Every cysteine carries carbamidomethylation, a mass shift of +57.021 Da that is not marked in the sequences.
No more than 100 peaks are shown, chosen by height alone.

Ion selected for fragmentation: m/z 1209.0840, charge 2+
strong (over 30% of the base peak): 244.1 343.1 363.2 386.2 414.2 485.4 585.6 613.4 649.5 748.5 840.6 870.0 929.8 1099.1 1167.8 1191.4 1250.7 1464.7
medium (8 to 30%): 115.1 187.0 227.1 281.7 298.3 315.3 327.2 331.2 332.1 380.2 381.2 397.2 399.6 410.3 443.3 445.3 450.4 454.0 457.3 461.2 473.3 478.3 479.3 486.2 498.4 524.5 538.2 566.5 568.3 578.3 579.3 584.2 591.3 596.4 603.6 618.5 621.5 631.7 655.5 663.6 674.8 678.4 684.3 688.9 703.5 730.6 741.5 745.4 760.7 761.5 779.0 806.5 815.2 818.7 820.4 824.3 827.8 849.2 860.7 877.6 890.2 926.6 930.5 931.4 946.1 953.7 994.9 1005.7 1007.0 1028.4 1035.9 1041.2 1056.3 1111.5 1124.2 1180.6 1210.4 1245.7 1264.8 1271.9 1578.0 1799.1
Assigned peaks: 363.2: y3, 478.3: y4, 591.3: y5, 761.5: y7, 1005.7: y9, 1250.7: y11, 1464.7: y13, 1578.0: y14, 244.1: b2, 343.1: b3, 414.2: b4, 485.4: b5, 613.4: b7, 741.5: b8, 840.6: b9, 953.7: b10, 1167.8: b12, 461.2: y4-NH3, 929.8: y17-H2O++, 227.1: b2-NH3, 397.2: b4-NH3, 596.4: b7-NH3, 315.3: a3, 457.3: a5
Candidate: DQVAAGAQVIDVNMDEGLLDSEK
Estimated confidence: almost certain
Alternative assignments: n/a
PTMs: none | Elemental formula: C100H165N27O40S | Monoisotopic mass: 2416.1428 Da | Precursor error: +4.4 ppm | Bonds covered: 14 of 22 | Observed mass: 2416.153 Da | Residues whose order the peaks leave open: D1-Q2, G6-A7, D11-V12, N13-M14, D15-E16, G17-L18, S21-K23

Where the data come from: The biological source of the sample is Methylorubrum extorquens PA1. Conditions of this sample: strain: PA1; material: bacterial cells. The sample was digested using trypsin. MS instrument: Orbitrap Fusion | fragmentation: HCD. Fragment m/z values are accurate only to about 0.5.